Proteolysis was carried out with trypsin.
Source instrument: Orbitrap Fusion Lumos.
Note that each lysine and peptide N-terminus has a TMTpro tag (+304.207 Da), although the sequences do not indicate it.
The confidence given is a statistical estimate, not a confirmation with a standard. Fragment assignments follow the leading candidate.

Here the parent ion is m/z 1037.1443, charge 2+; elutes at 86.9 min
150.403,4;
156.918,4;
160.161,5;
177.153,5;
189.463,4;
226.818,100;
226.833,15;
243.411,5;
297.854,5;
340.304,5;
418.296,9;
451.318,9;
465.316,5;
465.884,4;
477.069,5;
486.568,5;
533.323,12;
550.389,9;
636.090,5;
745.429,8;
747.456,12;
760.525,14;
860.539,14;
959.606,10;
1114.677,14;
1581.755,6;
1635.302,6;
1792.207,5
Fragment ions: y1 at 451.32, y2 at 550.39, y4 at 760.53, y8 at 1114.68, b1 at 418.30, b2 at 533.32, b4 at 747.46, b5 at 860.54, b6 at 959.61
Interpretation: IDLTIVGPEAPLVK, 99%
Molecular formula: C84[13C]14H167N17[15N]4O26
Calculated mass: 2072.2742 Da
Explained intensity: 33%
Cleavages seen: 8 of 13
Precursor neutral mass: 2072.274 Da
Order not shown by the fragments: L3-T4, G7-A10, P11-L12